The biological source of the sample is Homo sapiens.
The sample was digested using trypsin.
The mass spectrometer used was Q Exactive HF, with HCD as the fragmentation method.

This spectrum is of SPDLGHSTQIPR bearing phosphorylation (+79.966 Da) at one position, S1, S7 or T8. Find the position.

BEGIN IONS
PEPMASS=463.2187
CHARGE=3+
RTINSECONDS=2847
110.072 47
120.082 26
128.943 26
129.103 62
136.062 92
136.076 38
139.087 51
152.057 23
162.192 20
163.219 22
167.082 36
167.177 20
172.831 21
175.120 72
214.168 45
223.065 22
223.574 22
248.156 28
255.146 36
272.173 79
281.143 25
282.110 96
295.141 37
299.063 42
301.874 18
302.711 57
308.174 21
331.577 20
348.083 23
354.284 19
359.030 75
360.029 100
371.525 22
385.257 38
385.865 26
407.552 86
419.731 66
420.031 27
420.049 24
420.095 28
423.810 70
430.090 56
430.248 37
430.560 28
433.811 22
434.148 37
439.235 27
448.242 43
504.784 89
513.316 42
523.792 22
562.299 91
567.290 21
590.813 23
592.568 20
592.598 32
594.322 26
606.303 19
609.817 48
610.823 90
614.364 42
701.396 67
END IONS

What is seen for y9 2+ at 504.784, y10 2+ at 562.299 and y11 2+ at 610.823 fits S1 and does not fit S7. The ions y9 2+ at 504.784, y10 2+ at 562.299 and y11 2+ at 610.823 fit S1 and not T8. Assigned site S1: S[+79.9663]PDLGHSTQIPR.

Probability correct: 0.99
What each peak is:
110.072: imm. H
167.082: b2-H3PO4
175.120: y1
255.146: y2-NH3
272.173: y2
282.110: b3-H3PO4
295.141: b6-H3PO4 2+
308.174: int. LGH
385.257: y3
407.552: y11 3+
419.731: y7 2+
430.560: precursor-H3PO4 3+
439.235: y8-H2O 2+
448.242: y8 2+
504.784: y9 2+
513.316: y4
562.299: y10 2+
610.823: y11 2+
614.364: y5
701.396: y6